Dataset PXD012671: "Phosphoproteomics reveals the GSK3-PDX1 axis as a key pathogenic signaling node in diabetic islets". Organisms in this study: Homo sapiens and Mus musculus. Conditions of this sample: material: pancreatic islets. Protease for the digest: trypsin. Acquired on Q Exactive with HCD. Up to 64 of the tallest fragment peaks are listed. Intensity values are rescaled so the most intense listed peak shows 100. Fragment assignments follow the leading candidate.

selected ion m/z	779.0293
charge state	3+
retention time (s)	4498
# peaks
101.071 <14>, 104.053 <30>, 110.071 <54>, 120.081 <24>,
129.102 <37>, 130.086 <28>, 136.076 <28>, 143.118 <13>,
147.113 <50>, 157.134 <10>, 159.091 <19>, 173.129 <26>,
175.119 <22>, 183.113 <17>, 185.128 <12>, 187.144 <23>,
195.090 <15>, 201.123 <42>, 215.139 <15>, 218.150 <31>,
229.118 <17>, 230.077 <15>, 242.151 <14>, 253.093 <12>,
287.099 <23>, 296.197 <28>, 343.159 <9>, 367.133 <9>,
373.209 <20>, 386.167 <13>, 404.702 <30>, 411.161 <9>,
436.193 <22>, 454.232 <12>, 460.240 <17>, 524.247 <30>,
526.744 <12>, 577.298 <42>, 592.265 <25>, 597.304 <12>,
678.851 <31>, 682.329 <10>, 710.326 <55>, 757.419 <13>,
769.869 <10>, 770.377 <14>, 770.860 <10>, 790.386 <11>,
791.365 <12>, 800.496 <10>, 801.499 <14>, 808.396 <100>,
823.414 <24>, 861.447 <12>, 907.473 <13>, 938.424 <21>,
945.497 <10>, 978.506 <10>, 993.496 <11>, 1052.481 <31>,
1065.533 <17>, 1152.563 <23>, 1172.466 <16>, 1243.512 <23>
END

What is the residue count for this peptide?
Length: 21 residues.

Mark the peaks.
m/z 147.113: y1+
m/z 373.209: y3+
m/z 460.240: y4+
m/z 597.304: y5+
m/z 808.396: y7+
m/z 404.702: y7++
m/z 907.473: y8+
m/z 454.232: y8++
m/z 978.506: y9+
m/z 1065.533: y10+
m/z 1152.563: y11+
m/z 195.090: b2+
m/z 411.161: b4+
m/z 524.247: b5+
m/z 710.326: b6+
m/z 823.414: b7+
m/z 1052.481: b9+
m/z 526.744: b9++
m/z 592.265: b10++
m/z 129.102: y1-H2O+
m/z 130.086: y1-NH3+
m/z 790.386: y7-H2O+
m/z 791.365: y7-NH3+
m/z 682.329: a6+
m/z 201.123: internal DL-CO
m/z 229.118: internal DL
m/z 230.077: internal DN
m/z 343.159: internal IDN
m/z 436.193: internal PNHS
m/z 104.053: immonium M
m/z 110.071: immonium H
m/z 159.091: immonium W

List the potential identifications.
HGTDLWIDNMSSAVPNHSPEK 99%

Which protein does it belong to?
ADP-ribosylation factor GTPase-activating protein 2 (ARFGAP2, Q8N6H7, Homo sapiens), residues 129 to 149.

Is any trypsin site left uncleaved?
No site was missed.

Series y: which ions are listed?
y1, y3, y4, y5, y7, y8, y9, y10 and y11.

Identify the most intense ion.
For m/z 808.396, the assignment is y7+: the last 7 residues (PNHSPEK), charge 1+.